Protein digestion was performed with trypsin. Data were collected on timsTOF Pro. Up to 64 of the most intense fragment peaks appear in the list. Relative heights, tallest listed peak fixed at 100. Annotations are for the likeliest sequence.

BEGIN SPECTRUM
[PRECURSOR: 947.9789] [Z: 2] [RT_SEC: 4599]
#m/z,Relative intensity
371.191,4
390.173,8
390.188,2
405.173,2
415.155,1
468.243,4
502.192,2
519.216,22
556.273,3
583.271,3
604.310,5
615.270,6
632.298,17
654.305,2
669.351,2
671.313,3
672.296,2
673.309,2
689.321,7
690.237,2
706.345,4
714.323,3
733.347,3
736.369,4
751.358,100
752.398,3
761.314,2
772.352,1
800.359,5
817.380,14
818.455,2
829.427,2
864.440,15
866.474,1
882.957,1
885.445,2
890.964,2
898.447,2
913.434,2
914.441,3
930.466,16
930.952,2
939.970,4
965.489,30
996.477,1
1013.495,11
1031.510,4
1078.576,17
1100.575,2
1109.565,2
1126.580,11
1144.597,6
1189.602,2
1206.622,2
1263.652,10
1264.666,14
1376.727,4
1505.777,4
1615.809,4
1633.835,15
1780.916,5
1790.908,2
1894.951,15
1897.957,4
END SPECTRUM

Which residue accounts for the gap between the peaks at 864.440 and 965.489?
The interval measures 101.049 and matches threonine (T), residue mass 101.048.

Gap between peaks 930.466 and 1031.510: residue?
It works out to 101.044, which fits threonine (T) (residue mass 101.048).

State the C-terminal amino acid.
K, that is, lysine.

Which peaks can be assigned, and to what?
468.243: y4 | 583.271: y5 +D | 654.305: y6 +A | 751.358: y7 +P | 864.440: y8 +I | 965.489: y9 +T | 1078.576: y10 +I | 1206.622: y11 +Q | 1263.652: y12 +G | 1376.727: y13 +L | 1505.777: y14 +E | 1633.835: y15 +Q | 1780.916: y16 +F | 390.173: b3 +NFQ | 519.216: b4 +E | 632.298: b5 +L | 689.321: b6 +G | 817.380: b7 +Q | 930.466: b8 +I | 1031.510: b9 +T | 1144.597: b10 +I | 733.347: y7-H2O | 1189.602: y11-NH3 | 502.192: b4-NH3 | 615.270: b5-NH3 | 671.313: b6-H2O | 672.296: b6-NH3 | 800.359: b7-NH3 | 913.434: b8-NH3 | 1013.495: b9-H2O | 1126.580: b10-H2O | 604.310: a5 | 1894.951: parent | 371.191: int. QEL | 405.173: int. FQE | 1264.666: y12 iso1

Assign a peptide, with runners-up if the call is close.
NFQELGQITIPADSFSK - 99%

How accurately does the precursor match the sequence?
Using the theoretical m/z of 947.9809, one obtains an error of -2.1 ppm.

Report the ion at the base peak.
m/z 751.358 corresponds to y7, i.e. the last 7 residues (PADSFSK), charge 1+.

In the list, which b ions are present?
b3, b4, b5, b6, b7, b8, b9 and b10.

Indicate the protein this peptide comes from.
Complement C3-like (LOC116062589, A0A8D0ABE1, Sander lucioperca), residues 82 to 98 (not unique: other genes encoding it, 1).